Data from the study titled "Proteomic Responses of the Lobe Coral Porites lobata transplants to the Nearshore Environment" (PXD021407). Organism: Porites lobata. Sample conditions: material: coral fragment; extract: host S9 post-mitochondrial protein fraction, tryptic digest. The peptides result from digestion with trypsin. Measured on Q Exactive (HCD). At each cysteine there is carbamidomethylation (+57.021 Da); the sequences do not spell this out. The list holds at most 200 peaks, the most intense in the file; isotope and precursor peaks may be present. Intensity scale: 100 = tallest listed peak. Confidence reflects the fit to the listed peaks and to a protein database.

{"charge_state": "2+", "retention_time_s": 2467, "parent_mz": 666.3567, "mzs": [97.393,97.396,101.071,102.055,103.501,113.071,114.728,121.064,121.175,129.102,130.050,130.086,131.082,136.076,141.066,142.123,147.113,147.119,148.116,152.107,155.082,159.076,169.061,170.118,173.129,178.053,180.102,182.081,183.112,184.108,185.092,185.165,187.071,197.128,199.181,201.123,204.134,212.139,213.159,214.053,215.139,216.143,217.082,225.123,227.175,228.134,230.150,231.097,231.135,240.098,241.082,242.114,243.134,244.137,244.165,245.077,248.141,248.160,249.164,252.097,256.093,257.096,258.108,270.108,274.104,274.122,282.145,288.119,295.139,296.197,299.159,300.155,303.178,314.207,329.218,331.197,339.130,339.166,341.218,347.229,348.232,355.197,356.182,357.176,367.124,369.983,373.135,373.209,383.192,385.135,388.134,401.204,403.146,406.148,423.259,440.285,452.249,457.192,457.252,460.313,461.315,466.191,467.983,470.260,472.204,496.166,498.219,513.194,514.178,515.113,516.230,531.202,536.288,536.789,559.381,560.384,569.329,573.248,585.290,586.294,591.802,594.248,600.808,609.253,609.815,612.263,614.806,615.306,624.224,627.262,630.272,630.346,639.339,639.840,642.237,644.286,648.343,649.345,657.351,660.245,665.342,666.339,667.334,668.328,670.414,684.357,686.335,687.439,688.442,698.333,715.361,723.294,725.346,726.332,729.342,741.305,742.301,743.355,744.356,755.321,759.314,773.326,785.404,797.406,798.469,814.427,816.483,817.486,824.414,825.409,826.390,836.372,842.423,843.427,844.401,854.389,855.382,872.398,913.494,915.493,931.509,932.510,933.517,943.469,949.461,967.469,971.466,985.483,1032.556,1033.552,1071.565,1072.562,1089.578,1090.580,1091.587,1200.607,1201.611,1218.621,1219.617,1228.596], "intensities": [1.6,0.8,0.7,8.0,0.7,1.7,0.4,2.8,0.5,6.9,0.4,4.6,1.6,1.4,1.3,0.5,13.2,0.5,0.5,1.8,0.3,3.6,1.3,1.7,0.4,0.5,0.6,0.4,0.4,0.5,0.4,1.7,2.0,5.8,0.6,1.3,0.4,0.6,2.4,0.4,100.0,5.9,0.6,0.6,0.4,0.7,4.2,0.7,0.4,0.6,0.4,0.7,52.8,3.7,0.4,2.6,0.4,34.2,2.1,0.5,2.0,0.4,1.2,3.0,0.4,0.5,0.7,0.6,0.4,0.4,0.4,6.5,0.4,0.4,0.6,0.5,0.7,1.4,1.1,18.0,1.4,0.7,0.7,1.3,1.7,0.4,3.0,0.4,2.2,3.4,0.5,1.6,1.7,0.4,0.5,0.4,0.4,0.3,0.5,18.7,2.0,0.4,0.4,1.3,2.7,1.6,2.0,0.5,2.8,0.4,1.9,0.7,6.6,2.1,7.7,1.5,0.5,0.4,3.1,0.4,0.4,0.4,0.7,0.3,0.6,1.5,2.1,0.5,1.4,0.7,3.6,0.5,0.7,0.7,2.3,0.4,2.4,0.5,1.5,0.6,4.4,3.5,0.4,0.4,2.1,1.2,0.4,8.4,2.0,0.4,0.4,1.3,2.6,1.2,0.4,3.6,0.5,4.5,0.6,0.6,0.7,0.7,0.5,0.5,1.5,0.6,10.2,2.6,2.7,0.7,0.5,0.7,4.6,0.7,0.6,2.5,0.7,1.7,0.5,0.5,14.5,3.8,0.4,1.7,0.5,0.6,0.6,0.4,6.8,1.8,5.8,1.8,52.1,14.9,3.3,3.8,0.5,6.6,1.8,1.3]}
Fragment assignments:
* 101.071 = imm Q
* 102.055 = imm E
* 129.102 = y1-H2O
* 130.086 = y1-NH3
* 131.082 = internal GT-CO
* 141.066 = internal GT-H2O
* 147.113 = y1
* 148.116 = y1 isotope
* 159.076 = internal GT
* 169.061 = internal EG-H2O
* 173.129 = internal VT-CO
* 183.112 = internal VT-H2O
* 185.165 = internal VL-CO
* 187.071 = internal EG
* 201.123 = internal VT
* 213.159 = internal VL
* 215.139 = a2
* 216.143 = a2 isotope
* 217.082 = internal TD
* 225.123 = b2-H2O
* 228.134 = internal QV
* 230.150 = y2-H2O
* 231.135 = y2-NH3
* 240.098 = internal EQ-H2O
* 243.134 = b2
* 244.137 = b2 isotope
* 245.077 = internal DE
* 248.160 = y2
* 249.164 = y2 isotope
* 256.093 = internal GTD-H2O
* 257.096 = internal GTD-H2O isotope
* 258.108 = internal EQ
* 270.108 = internal EGT-H2O
* 274.104 = internal GTD
* 282.145 = b3-H2O
* 288.119 = internal EGT
* 296.197 = internal LVT-H2O
* 300.155 = b3
* 314.207 = internal LVT
* 329.218 = y3-H2O
* 339.166 = internal EQV-H2O
* 341.218 = internal QVL
* 347.229 = y3
* 348.232 = y3 isotope
* 357.176 = internal EQV
* 373.135 = internal DEQ
* 373.209 = a4
* 383.192 = b4-H2O
* 401.204 = b4
* 403.146 = internal EGTD
* 440.285 = internal QVLV
* 457.252 = y8-H2O^2+
* 460.313 = y4
* 461.315 = y4 isotope
* 470.260 = internal EQVL
* 472.204 = internal DEQV
* 498.219 = b5-H2O
* 516.230 = b5
* 536.288 = y10-H2O^2+
* 536.789 = y10-H2O^2+ isotope
* 559.381 = y5
* 560.384 = y5 isotope
* 600.808 = y11-H2O^2+
* 609.815 = y11^2+
* 627.262 = b6-H2O
* 657.351 = precursor-H2O^2+
* 670.414 = y6-NH3
* 687.439 = y6
* 688.442 = y6 isotope
* 755.321 = b7-H2O
* 773.326 = b7
* 798.469 = y7-H2O
* 816.483 = y7
* 817.486 = y7 isotope
* 844.401 = a8
* 854.389 = b8-H2O
* 872.398 = b8
* 913.494 = y8-H2O
* 931.509 = y8
* 932.510 = y8 isotope
* 933.517 = y8 2nd isotope
* 967.469 = b9-H2O
* 985.483 = b9
* 1032.556 = y9
* 1033.552 = y9 isotope
* 1071.565 = y10-H2O
* 1072.562 = y10-H2O isotope
* 1089.578 = y10
* 1090.580 = y10 isotope
* 1091.587 = y10 2nd isotope
* 1200.607 = y11-H2O
* 1201.611 = y11-H2O isotope
* 1218.621 = y11
* 1219.617 = y11 isotope
Peptide call: LEGTDEQVLVTK (0.99)
Molecular formula: C57H98N14O22 | Theoretical neutral mass: 1330.6980 Da | Mass error: +0.6 ppm | Backbone bonds with an ion: 11 of 11 | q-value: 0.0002 | Residues whose order the peaks leave open: none